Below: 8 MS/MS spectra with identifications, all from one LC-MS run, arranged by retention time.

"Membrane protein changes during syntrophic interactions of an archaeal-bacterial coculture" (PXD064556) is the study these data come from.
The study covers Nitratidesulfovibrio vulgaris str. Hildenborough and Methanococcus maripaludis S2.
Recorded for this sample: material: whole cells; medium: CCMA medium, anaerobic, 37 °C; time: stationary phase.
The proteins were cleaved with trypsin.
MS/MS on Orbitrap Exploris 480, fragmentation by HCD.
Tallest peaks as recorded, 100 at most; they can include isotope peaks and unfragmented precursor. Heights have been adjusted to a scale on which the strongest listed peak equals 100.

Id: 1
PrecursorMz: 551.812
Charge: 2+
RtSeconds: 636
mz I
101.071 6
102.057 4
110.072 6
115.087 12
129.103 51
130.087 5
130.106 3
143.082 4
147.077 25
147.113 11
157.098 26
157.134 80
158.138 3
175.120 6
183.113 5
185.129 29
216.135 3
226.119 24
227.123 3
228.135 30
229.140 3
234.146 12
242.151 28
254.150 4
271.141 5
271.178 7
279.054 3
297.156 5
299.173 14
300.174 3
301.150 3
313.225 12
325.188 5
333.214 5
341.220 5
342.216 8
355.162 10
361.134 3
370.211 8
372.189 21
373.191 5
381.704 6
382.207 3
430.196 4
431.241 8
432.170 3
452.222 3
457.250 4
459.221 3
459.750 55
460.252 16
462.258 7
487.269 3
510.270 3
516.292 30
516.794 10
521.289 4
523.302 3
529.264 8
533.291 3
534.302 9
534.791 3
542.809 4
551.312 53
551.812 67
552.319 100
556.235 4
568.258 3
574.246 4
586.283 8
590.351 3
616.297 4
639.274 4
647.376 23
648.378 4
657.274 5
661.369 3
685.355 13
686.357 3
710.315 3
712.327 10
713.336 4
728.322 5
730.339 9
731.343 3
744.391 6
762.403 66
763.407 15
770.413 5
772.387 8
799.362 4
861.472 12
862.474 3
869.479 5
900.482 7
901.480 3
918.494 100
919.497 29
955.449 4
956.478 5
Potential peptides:
* ALGVDGKEVSK (confidence 0.99)
Calculated mass: 1101.6030 Da; Stretches of unproven order: none
Fragment matches: 918.494 y9 | 157.134 a2 | 551.812 p²⁺ | 762.403 y7 | 459.750 y9²⁺ | 129.103 y1-H2O | 516.292 y10²⁺ | 185.129 b2 | 919.497 y9 isotope | 242.151 b3 | 647.376 y6 | 460.252 y9²⁺ isotope | 763.407 y7 isotope | 861.472 y8 | 313.225 a4 | 234.146 y2 | 147.113 y1 | 516.794 y10²⁺ isotope | 431.241 y8²⁺ | 900.482 y9-H2O | 462.258 y4 | 744.391 y7-H2O | 381.704 y7²⁺ | 869.479 b9 | 341.220 b4 | 770.413 b8 | 333.214 y3 | 130.087 y1-NH3 | 430.196 DGKE internal | 648.378 y6 isotope | 542.809 p-H2O²⁺ | 862.474 y8 isotope | 301.150 DGK internal | 130.106 y1-H2O isotope | 590.351 y5 | 216.135 y2-H2O | 158.138 a2 isotope | 382.207 y7²⁺ isotope | 901.480 y9-H2O isotope
Likely also present: GVAAAGTDSPQAG (2+, m/z 551.26): 147.077 y2 | 157.098 b2 | 228.135 b3 | 299.173 b4 | 370.211 b5 | 372.189 y4 | 459.221 y5 | 574.246 y6 | 730.339 b9 | 955.449 b11

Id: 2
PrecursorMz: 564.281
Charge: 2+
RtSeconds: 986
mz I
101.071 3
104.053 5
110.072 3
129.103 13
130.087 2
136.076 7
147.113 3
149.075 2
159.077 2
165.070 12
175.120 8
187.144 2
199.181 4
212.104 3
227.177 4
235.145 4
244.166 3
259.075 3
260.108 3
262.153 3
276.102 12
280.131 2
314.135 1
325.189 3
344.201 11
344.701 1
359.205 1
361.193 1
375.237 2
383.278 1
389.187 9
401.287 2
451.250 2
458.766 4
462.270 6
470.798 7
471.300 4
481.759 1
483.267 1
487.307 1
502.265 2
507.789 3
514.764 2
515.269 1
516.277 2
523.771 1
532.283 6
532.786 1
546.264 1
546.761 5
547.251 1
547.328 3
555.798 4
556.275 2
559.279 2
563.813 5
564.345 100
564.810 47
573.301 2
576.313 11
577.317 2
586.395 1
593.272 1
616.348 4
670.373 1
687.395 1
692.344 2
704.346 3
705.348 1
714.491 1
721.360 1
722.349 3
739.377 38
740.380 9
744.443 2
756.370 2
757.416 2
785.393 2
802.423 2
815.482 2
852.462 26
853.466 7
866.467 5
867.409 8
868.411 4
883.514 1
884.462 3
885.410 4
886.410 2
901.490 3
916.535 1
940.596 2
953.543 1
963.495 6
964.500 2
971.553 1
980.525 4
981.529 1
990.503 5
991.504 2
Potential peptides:
* M(ox)QIYNSLSR (confidence 0.99)
Calculated mass: 1126.5441 Da; Stretches of unproven order: none
Fragment matches: 739.377 y6 | 852.462 y7 | 276.102 b2 | 576.313 y5 | 389.187 b3 | 740.380 y6 isotope | 175.120 y1 | 853.466 y7 isotope | 136.076 imm(Y) | 532.283 p-CH4SO²⁺ | 963.495 y8-NH3 | 462.270 y4 | 104.053 imm(M) | 980.525 y8 | 101.071 imm(Q) | 212.104 b2-CH4SO | 325.189 b3-CH4SO | 259.075 b2-NH3 | 262.153 y2 | 722.349 y6-NH3 | 375.237 y3 | 577.317 y5 isotope | 964.500 y8-NH3 isotope | 532.786 p-CH4SO²⁺ isotope | 481.759 y8-H2O²⁺ | 361.193 a3 | 981.529 y8 isotope | 721.360 y6-H2O

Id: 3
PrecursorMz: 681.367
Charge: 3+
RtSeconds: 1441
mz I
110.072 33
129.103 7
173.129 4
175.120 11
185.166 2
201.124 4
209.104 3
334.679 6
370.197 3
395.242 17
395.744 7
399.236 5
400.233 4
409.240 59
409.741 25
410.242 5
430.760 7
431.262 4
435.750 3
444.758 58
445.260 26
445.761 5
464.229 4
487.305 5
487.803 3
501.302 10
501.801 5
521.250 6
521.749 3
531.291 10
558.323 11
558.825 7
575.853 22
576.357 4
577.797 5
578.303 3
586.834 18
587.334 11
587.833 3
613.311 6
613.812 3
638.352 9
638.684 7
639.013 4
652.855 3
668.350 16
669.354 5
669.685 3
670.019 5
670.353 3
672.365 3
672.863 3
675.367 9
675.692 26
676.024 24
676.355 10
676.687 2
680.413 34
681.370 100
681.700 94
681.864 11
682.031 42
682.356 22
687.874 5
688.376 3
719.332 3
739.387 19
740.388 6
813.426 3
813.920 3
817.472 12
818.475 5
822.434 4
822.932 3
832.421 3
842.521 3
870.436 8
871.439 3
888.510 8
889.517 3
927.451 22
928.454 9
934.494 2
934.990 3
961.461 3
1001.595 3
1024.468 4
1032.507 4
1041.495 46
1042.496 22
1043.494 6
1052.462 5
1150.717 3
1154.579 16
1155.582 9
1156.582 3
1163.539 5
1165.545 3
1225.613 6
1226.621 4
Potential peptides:
* ELRPLAHAINGMAHNIER (confidence 0.99)
Calculated mass: 2041.0640 Da; Stretches of unproven order: L2-R3, P4-H7, I16-E17
Fragment matches: 681.370 p³⁺ | 681.700 p³⁺ isotope | 409.240 b7²⁺ | 444.758 b8²⁺ | 1041.495 y9 | 682.031 p³⁺ 2nd isotope | 110.072 imm(H) | 445.260 b8²⁺ isotope | 675.692 p-NH3³⁺ | 409.741 b7²⁺ isotope | 676.024 p-NH3³⁺ isotope | 1042.496 y9 isotope | 927.451 y8 | 739.387 y6 | 586.834 b11²⁺ | 668.350 y5 | 1154.579 y10 | 817.472 b7 | 175.120 y1 | 558.323 b10²⁺ | 587.334 b11²⁺ isotope | 501.302 b9²⁺ | 676.355 p-NH3³⁺ 2nd isotope | 531.291 y4 | 928.454 y8 isotope | 1155.582 y10 isotope | 638.352 y17³⁺ | 675.367 p-H2O³⁺ | 870.436 y7 | 888.510 b8 | 558.825 b10²⁺ isotope | 638.684 y17³⁺ isotope | 740.388 y6 isotope | 613.311 y11²⁺ | 521.250 y9²⁺ | 1043.494 y9 2nd isotope | 334.679 y5²⁺ | 1225.613 y11 | 669.354 y5 isotope | 818.475 b7 isotope | 577.797 y10²⁺ | 501.801 b9²⁺ isotope | 445.761 b8²⁺ 2nd isotope | 399.236 b3 | 410.242 b7²⁺ 2nd isotope | 687.874 b13²⁺ | 822.434 y15²⁺ | 400.233 b7-H2O²⁺ | 1024.468 y9-NH3 | 464.229 y8²⁺ | 1226.621 y11 isotope | 639.013 y17³⁺ 2nd isotope | 670.353 y5 2nd isotope | 822.932 y15²⁺ isotope | 613.812 y11²⁺ isotope | 521.749 y9²⁺ isotope | 370.197 y6²⁺ | 813.920 y15-NH3²⁺ | 871.439 y7 isotope | 578.303 y10²⁺ isotope | 889.517 b8 isotope | 435.750 b8-H2O²⁺ | 587.833 b11²⁺ 2nd isotope | 934.990 b17²⁺ isotope | 1156.582 y10 2nd isotope | 813.426 b15²⁺ | 209.104 AH internal | 688.376 b13²⁺ isotope | 1001.595 b9 | 676.687 p-NH3³⁺ 3rd isotope | 934.494 b17²⁺

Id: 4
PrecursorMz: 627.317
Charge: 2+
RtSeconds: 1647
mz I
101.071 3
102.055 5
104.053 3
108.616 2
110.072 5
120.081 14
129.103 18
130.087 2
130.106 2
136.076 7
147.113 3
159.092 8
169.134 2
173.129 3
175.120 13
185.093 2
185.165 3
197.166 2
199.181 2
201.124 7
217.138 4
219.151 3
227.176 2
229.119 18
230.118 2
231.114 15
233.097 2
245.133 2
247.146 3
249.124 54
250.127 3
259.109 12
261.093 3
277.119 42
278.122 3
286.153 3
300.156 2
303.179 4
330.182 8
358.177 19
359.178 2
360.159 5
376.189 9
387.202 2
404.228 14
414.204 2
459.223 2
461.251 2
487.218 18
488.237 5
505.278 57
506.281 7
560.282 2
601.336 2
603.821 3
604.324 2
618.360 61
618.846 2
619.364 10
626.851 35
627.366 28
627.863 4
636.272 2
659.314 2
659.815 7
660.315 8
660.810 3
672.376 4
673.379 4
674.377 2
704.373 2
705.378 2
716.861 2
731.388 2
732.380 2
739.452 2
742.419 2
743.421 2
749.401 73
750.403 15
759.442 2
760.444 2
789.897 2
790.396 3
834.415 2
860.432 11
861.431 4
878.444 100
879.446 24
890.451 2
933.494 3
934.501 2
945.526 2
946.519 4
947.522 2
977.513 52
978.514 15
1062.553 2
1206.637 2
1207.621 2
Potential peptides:
* EFVEMITTQR (confidence 0.99)
Calculated mass: 1252.6122 Da; Stretches of unproven order: E1-F2
Fragment matches: 878.444 y7 | 749.401 y6 | 618.360 y5 | 505.278 y4 | 249.124 a2 | 977.513 y8 | 277.119 b2 | 879.446 y7 isotope | 358.177 b3-H2O | 487.218 b4-H2O | 229.119 VE internal | 978.514 y8 isotope | 750.403 y6 isotope | 120.081 imm(F) | 404.228 y3 | 175.120 y1 | 259.109 b2-H2O | 860.432 y7-H2O | 619.364 y5 isotope | 376.189 b3 | 201.124 VE-CO internal | 506.281 y4 isotope | 102.055 a1 | 360.159 VEM internal | 303.179 y2 | 861.431 y7-H2O isotope | 217.138 MI-CO internal | 219.151 FV-CO internal | 250.127 a2 isotope | 104.053 imm(M) | 278.122 b2 isotope | 261.093 EM internal | 286.153 y2-NH3 | 101.071 imm(Q) | 247.146 FV internal | 359.178 b3-H2O isotope | 387.202 y3-NH3 | 245.133 MI internal | 601.336 y5-NH3 | 732.380 y6-NH3 | 636.272 b5 | 233.097 EM-CO internal | 731.388 y6-H2O

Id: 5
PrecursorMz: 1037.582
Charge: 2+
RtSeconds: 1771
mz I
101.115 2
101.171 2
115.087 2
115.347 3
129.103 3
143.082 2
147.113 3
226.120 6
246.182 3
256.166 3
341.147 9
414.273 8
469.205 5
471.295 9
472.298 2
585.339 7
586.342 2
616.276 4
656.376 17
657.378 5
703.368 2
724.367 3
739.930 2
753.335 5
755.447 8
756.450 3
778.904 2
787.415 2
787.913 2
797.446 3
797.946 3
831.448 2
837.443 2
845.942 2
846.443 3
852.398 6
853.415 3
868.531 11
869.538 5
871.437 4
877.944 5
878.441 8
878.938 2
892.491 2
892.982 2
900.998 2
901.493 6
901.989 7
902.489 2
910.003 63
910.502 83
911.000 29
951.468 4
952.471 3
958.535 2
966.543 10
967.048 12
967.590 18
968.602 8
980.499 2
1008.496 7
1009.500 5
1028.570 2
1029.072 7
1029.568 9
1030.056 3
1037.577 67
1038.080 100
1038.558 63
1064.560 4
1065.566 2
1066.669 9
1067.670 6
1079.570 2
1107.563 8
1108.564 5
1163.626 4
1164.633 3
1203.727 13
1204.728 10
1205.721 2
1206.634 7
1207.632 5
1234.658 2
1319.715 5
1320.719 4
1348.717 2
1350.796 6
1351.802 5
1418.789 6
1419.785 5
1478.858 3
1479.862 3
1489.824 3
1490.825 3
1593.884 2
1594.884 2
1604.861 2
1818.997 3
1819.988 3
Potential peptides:
* AALPQDQFHVVLVANGPAVK (confidence 0.99)
Calculated mass: 2073.1371 Da; Stretches of unproven order: P4-Q5, P17-A18
Fragment matches: 1038.080 p²⁺ isotope | 910.502 y17²⁺ isotope | 1037.577 p²⁺ | 910.003 y17²⁺ | 911.000 y17²⁺ 2nd isotope | 967.590 y10 | 656.376 y7 | 1203.727 y12 | 967.048 y18²⁺ isotope | 868.531 y9 | 1204.728 y12 isotope | 966.543 y18²⁺ | 341.147 PQD internal | 1066.669 y11 | 471.295 y5 | 1029.568 p-NH3²⁺ isotope | 1107.563 b10 | 755.447 y8 | 968.602 y10 isotope | 414.273 y4 | 585.339 y6 | 1206.634 b11 | 1029.072 p-NH3²⁺ | 1008.496 b9 | 901.989 y17-NH3²⁺ isotope | 226.120 PQ internal | 901.493 y17-NH3²⁺ | 1350.796 y13 | 1067.670 y11 isotope | 1418.789 b13 | 1419.785 b13 isotope | 1108.564 b10 isotope | 469.205 PQDQ internal | 753.335 PQDQFH internal | 1319.715 b12 | 1351.802 y13 isotope | 657.378 y7 isotope | 1207.632 b11 isotope | 1009.500 b9 isotope | 869.538 y9 isotope | 1320.719 b12 isotope | 616.276 PQDQF internal | 871.437 b8 | 1819.988 y17 isotope | 756.450 y8 isotope | 246.182 y2 | 256.166 b3 | 1490.825 b14 isotope | 797.446 y15²⁺ | 1478.858 y14 | 797.946 y15²⁺ isotope | 129.103 y1-H2O | 147.113 y1 | 1489.824 b14 | 1818.997 y17 | 724.367 b7 | 1479.862 y14 isotope | 1593.884 y15 | 1594.884 y15 isotope | 1028.570 p-H2O²⁺ | 586.342 y6 isotope | 1079.570 a10 | 902.489 y17-NH3²⁺ 2nd isotope | 143.082 b2 | 115.087 a2 | 980.499 a9 | 1205.721 y12 2nd isotope | 900.998 y17-H2O²⁺ | 472.298 y5 isotope | 739.930 y14²⁺

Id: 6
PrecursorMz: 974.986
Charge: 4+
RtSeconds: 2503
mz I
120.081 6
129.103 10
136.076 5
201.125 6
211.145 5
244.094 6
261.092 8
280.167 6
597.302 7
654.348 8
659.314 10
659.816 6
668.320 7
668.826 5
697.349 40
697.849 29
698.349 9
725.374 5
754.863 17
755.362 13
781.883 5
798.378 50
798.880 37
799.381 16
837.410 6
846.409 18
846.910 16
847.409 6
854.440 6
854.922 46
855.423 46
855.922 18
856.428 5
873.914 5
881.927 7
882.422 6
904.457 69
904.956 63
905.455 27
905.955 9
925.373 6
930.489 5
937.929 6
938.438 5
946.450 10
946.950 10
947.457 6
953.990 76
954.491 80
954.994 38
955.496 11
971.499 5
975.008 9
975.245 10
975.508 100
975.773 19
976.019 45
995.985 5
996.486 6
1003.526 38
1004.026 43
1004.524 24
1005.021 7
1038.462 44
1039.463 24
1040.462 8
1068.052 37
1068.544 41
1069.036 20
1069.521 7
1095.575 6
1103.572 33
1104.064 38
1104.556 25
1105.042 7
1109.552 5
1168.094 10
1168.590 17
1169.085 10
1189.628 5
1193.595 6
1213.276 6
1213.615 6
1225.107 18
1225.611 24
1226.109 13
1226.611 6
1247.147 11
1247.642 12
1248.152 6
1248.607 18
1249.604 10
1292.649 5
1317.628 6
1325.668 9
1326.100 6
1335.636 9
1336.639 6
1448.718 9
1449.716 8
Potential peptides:
* MEYTERDLPLSLNEAEVVVLSDGTQVRFEESGGAR (confidence 0.99)
Calculated mass: 3895.8898 Da; Stretches of unproven order: M1-E2, Y3-D7, P9-L10, G23-R35
Fragment matches: 954.491 y18²⁺ isotope | 953.990 y18²⁺ | 904.457 y17²⁺ | 904.956 y17²⁺ isotope | 798.378 y15²⁺ | 854.922 y16²⁺ | 855.423 y16²⁺ isotope | 1038.462 b8 | 1004.026 y19²⁺ isotope | 697.349 y13²⁺ | 954.994 y18²⁺ 2nd isotope | 1003.526 y19²⁺ | 1068.052 y20²⁺ | 798.880 y15²⁺ isotope | 1103.572 y21²⁺ | 697.849 y13²⁺ isotope | 905.455 y17²⁺ 2nd isotope | 1039.463 b8 isotope | 1004.524 y19²⁺ 2nd isotope | 1225.611 y23²⁺ isotope | 846.409 b14²⁺ | 1248.607 b10 | 855.922 y16²⁺ 2nd isotope | 1225.107 y23²⁺ | 1168.590 y22²⁺ isotope | 754.863 y14²⁺ | 799.381 y15²⁺ 2nd isotope | 846.910 b14²⁺ isotope | 755.362 y14²⁺ isotope | 1226.109 y23²⁺ 2nd isotope | 955.496 y18²⁺ 3rd isotope | 1249.604 b10 isotope | 946.450 b16²⁺ | 1168.094 y22²⁺ | 1169.085 y22²⁺ 2nd isotope | 946.950 b16²⁺ isotope | 659.314 b11-H2O²⁺ | 1335.636 b11 | 698.349 y13²⁺ 2nd isotope | 1448.718 b12 | 905.955 y17²⁺ 3rd isotope | 1449.716 b12 isotope | 654.348 PLSLNE internal | 261.092 b2 | 1040.462 b8 2nd isotope | 881.927 b15²⁺ | 668.320 b11²⁺ | 1005.021 y19²⁺ 3rd isotope | 847.409 b14²⁺ 2nd isotope | 244.094 NE internal | 1226.611 y23²⁺ 3rd isotope | 837.410 b14-H2O²⁺ | 996.486 b17²⁺ isotope | 925.373 b7 | 1317.628 b11-H2O | 659.816 b11-H2O²⁺ isotope | 947.457 b16²⁺ 2nd isotope | 201.125 LS internal | 1336.639 b11 isotope | 120.081 imm(F) | 882.422 b15²⁺ isotope | 937.929 b16-NH3²⁺ | 136.076 imm(Y) | 856.428 y16²⁺ 3rd isotope | 995.985 b17²⁺ | 781.883 b13²⁺ | 938.438 b16-NH3²⁺ isotope | 211.145 LP internal | 668.826 b11²⁺ isotope

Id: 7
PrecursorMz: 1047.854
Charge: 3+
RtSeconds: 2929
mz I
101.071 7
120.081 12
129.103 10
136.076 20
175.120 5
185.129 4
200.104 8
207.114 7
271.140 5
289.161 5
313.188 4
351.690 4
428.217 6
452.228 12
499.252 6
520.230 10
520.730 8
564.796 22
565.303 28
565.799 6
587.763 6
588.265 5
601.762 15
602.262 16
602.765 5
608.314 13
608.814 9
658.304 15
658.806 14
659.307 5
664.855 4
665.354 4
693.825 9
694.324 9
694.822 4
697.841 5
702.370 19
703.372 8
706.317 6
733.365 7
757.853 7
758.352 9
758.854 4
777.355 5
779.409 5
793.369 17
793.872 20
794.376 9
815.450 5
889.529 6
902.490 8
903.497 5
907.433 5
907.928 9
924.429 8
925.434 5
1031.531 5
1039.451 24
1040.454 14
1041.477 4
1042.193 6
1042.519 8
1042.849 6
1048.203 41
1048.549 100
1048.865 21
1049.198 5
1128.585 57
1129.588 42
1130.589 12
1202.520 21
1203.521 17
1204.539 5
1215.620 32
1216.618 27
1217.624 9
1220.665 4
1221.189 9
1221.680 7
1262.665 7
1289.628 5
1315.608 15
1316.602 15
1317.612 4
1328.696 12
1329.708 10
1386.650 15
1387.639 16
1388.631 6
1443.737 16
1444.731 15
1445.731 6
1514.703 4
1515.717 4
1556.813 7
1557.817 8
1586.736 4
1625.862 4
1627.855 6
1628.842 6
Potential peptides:
* AGRYEEAFDYLAQALDLSPESIHLYNR (confidence 0.99)
Calculated mass: 3140.5203 Da; Stretches of unproven order: A1-E6
Fragment matches: 1128.585 y9 | 1129.588 y9 isotope | 1215.620 y10 | 565.303 y4 | 1216.618 y10 isotope | 1039.451 b9 | 564.796 y9²⁺ | 1202.520 b10 | 136.076 imm(Y) | 793.872 b14²⁺ isotope | 702.370 y5 | 793.369 b14²⁺ | 1203.521 b10 isotope | 602.262 b10²⁺ isotope | 1443.737 y12 | 1316.602 b11 isotope | 601.762 b10²⁺ | 1315.608 b11 | 1386.650 b12 | 1444.731 y12 isotope | 658.304 b11²⁺ | 1040.454 b9 isotope | 658.806 b11²⁺ isotope | 608.314 y10²⁺ | 1328.696 y11 | 1130.589 y9 2nd isotope | 452.228 y3 | 120.081 imm(F) | 1329.708 y11 isotope | 520.230 b9²⁺ | 693.825 b12²⁺ | 794.376 b14²⁺ 2nd isotope | 1217.624 y10 2nd isotope | 694.324 b12²⁺ isotope | 608.814 y10²⁺ isotope | 758.352 b13²⁺ isotope | 907.928 b16²⁺ isotope | 703.372 y5 isotope | 200.104 AQ internal | 1042.519 p-NH3³⁺ isotope | 1557.817 y13 isotope | 902.490 y7 | 520.730 b9²⁺ isotope | 924.429 b8 | 1556.813 y13 | 757.853 b13²⁺ | 101.071 a2 | 1627.855 y14 | 1042.849 p-NH3³⁺ 2nd isotope | 706.317 b6 | 1042.193 p-NH3³⁺ | 1445.731 y12 2nd isotope | 428.217 QALD internal | 777.355 b7 | 907.433 b16²⁺ | 659.307 b11²⁺ 2nd isotope | 602.765 b10²⁺ 2nd isotope | 925.434 b8 isotope | 271.140 AQA internal | 903.497 y7 isotope | 815.450 y6 | 1031.531 y8 | 175.120 y1 | 289.161 y2 | 351.690 y5²⁺ | 1515.717 b13 isotope | 313.188 LAQ internal | 694.822 b12²⁺ 2nd isotope | 185.129 LA internal | 1317.612 b11 2nd isotope | 664.855 y11²⁺ | 665.354 y11²⁺ isotope | 758.854 b13²⁺ 2nd isotope | 1514.703 b13

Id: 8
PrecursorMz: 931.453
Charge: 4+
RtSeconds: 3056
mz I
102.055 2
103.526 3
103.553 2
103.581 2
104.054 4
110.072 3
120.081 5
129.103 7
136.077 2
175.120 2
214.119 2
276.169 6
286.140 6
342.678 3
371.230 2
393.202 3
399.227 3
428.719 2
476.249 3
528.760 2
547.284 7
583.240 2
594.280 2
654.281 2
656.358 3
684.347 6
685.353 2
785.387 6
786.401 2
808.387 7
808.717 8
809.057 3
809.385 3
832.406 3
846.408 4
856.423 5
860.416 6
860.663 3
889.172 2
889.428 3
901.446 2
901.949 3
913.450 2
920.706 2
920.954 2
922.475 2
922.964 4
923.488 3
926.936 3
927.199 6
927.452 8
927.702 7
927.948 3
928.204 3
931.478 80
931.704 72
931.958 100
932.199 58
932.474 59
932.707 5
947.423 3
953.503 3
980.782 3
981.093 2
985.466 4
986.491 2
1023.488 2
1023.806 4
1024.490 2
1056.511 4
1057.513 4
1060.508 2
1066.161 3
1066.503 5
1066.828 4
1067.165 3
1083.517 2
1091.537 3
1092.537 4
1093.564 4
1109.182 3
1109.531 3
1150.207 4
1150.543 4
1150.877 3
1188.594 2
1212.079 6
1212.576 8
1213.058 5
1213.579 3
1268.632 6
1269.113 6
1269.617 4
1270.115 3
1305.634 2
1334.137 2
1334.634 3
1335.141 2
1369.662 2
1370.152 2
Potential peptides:
* GIDLKEKVMTTMETARENMEDLMAEATHAAETR (confidence 0.99)
Calculated mass: 3721.7420 Da; Stretches of unproven order: G1-D3, K7-V8, M9-D21, A30-E31
Fragment matches: 1212.576 b21²⁺ isotope | 927.452 p-NH3⁴⁺ isotope | 808.717 b21³⁺ isotope | 547.284 y5 | 927.702 p-NH3⁴⁺ 2nd isotope | 808.387 b21³⁺ | 684.347 y6 | 276.169 y2 | 785.387 y7 | 927.199 p-NH3⁴⁺ | 286.140 b3 | 1268.632 b22²⁺ | 1212.079 b21²⁺ | 856.423 y8 | 1066.503 y28³⁺ isotope | 985.466 y9 | 1056.511 y10 | 1066.828 y28³⁺ 2nd isotope | 104.054 imm(M) | 1057.513 y10 isotope | 1334.634 b23²⁺ isotope | 476.249 y4 | 927.948 p-NH3⁴⁺ 3rd isotope | 809.057 b21³⁺ 2nd isotope | 809.385 b21³⁺ 3rd isotope | 1066.161 y28³⁺ | 342.678 y6²⁺ | 656.358 b6 | 947.423 y25³⁺ | 399.227 b4 | 110.072 imm(H) | 926.936 p-H2O⁴⁺ | 393.202 y7²⁺ | 1067.165 y28³⁺ 3rd isotope | 913.450 b24³⁺ | 1335.141 b23²⁺ 2nd isotope | 371.230 a4 | 1334.137 b23²⁺ | 1370.152 b24²⁺ isotope | 175.120 y1 | 685.353 y6 isotope | 428.719 y8²⁺ | 594.280 y11²⁺ | 102.055 imm(E) | 528.760 y10²⁺ | 1369.662 b24²⁺